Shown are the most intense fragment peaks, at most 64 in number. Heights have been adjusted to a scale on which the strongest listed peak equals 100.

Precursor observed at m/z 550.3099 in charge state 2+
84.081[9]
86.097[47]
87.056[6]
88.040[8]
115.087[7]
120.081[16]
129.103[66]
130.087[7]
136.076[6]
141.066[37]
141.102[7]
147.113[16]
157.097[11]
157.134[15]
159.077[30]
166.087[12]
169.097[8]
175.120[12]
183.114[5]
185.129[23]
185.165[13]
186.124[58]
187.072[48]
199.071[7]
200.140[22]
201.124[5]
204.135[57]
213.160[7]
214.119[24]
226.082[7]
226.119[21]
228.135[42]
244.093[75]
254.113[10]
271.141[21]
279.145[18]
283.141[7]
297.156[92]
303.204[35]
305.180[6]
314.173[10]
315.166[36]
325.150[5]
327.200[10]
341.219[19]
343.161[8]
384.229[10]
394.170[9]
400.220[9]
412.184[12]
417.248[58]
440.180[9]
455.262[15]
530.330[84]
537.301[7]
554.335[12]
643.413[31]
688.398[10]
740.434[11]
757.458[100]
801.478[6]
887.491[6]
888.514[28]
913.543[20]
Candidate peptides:
* ADGVNILNVGK [0.99]
PTMs: none | Chemical formula: C47H82N14O16 | Mass error: +1.7 ppm | Intensity explained: 69% | From protein: Small ribosomal subunit protein uS2 (RPS0, A0A8S8ZKC6) | Neutral mass: 1098.605 Da | Residues the ladder does not order: A1-D2
Annotation:
ion	m/z
y7	757.458
y5	530.330
b3	244.093
y1-H2O	129.103
y4	417.248
y2-H2O	186.124
y2	204.135
b2	187.072
immonium L/I	86.097
int. NI	228.135
a4	315.166
y3	303.204
y6	643.413
a2	159.077
int. VN	214.119
int. NI-CO	200.140
int. GVN	271.141
y9	913.543
int. NIL	341.219
y1	147.113
int. NILN	455.262
int. GV	157.097
y7-NH3	740.434
immonium K-NH3	84.081
y4-NH3	400.220
b5-NH3	440.180
b4	343.161
immonium D	88.040
b3-H2O	226.082
y1-NH3	130.087
immonium N	87.056
b4-H2O	325.150

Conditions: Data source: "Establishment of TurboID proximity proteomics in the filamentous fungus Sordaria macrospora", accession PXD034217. Species: Sordaria macrospora. Sample conditions: material: mycelium; medium: Sordaria Westergaard's medium with 50 nM biotin and 40 mg/L arginine; time: 4 days growth; treatment: biotin boost 10 µM, 30 min; extract: biotin affinity purification (Strep-Tactin). Protease for the digest: trypsin. Data acquired on Q Exactive HF. Fragments with a clear isotope pattern were recalculated as singly charged ions.